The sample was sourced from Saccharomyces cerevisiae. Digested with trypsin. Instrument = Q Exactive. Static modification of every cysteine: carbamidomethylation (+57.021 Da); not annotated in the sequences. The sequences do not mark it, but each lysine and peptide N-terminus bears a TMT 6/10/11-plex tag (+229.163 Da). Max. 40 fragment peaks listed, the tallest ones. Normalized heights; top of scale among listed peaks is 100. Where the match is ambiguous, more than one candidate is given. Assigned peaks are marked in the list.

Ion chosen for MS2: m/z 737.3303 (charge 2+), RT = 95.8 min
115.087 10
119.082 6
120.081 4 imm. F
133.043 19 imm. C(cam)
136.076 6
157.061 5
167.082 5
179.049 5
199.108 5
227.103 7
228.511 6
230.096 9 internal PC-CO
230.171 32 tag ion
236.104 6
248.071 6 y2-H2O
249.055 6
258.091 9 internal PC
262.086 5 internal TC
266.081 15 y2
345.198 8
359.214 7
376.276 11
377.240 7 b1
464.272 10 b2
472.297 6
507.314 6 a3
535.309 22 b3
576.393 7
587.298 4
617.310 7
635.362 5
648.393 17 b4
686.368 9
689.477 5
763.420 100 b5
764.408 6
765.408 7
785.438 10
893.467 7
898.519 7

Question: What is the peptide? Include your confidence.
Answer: FSALDPCSTCS
Chance of being right: 99%

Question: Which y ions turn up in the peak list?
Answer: y2.

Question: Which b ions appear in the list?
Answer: b1, b2, b3, b4 and b5.